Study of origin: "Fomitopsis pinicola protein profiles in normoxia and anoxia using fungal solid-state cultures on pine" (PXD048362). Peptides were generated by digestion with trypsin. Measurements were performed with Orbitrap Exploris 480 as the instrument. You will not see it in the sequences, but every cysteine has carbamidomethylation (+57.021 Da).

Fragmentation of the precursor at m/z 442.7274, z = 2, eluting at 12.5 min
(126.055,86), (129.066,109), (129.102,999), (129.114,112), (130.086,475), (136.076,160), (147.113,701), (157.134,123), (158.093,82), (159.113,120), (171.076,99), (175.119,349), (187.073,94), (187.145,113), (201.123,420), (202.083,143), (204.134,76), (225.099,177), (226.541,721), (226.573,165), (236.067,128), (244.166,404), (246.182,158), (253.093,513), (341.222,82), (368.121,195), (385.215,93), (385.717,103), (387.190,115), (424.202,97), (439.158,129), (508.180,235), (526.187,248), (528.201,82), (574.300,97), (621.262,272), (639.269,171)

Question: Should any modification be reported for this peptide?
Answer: None to report.

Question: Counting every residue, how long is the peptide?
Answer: 8 residues in total.

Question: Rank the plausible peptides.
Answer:
1. DHDASLVK (99%)

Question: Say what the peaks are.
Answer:
- 129.10: y1-H2O
- 130.09: y1-NH3
- 147.11: y1
- 225.10: a2
- 246.18: y2
- 253.09: b2
- 368.12: b3
- 385.22: y7++
- 387.19: int DASL
- 439.16: b4
- 508.18: b5-H2O
- 526.19: b5
- 621.26: b6-H2O
- 639.27: b6

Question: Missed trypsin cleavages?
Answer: Zero.

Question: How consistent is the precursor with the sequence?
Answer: +0.3 ppm, based on a calculated m/z of 442.7272.